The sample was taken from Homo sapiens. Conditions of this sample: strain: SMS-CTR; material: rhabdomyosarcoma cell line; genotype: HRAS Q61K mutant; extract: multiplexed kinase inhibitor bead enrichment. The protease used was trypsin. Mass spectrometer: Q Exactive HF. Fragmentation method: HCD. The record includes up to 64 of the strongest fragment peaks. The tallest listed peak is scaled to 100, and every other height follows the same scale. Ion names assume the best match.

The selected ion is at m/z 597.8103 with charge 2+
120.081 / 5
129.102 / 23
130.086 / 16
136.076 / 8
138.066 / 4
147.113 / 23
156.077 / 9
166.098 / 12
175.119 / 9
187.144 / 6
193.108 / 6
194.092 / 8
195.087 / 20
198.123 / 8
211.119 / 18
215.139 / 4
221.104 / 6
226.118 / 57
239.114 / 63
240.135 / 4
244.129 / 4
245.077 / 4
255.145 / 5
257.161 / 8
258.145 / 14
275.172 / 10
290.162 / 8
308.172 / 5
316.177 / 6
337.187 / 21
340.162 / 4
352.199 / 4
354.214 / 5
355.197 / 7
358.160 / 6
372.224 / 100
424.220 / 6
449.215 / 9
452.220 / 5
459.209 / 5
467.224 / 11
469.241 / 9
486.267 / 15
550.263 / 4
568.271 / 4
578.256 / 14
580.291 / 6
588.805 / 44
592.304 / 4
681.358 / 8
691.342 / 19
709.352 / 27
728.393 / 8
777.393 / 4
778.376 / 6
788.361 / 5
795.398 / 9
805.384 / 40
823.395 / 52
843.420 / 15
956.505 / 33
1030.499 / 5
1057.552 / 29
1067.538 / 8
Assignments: {"147.11": "y1", "275.17": "y2", "372.22": "y3", "486.27": "y4", "728.39": "y6", "843.42": "y7", "956.51": "y8", "1057.55": "y9", "239.11": "b2", "352.20": "b3", "467.22": "b4", "709.35": "b6", "823.40": "b7", "129.10": "y1-H2O", "130.09": "y1-NH3", "257.16": "y2-H2O", "258.15": "y2-NH3", "354.21": "y3-H2O", "355.20": "y3-NH3", "469.24": "y4-NH3", "221.10": "b2-H2O", "449.22": "b4-H2O", "578.26": "b5-H2O", "691.34": "b6-H2O", "805.38": "b7-H2O", "1030.50": "b9-H2O", "211.12": "a2", "681.36": "a6", "795.40": "a7", "588.81": "precursor-H2O²⁺", "187.14": "internal TL-CO", "198.12": "internal PQ-CO", "215.14": "internal TL", "226.12": "internal PQ", "245.08": "internal DE", "340.16": "internal NPQ", "358.16": "internal LDE", "459.21": "internal TLDE"}
First choice: HTLDELNPQK 99%
Modifications: none; Molecular formula: C51H83N15O18; Mass error: +1.7 ppm; Bond coverage: 8 of 9; Precursor neutral mass: 1193.606 Da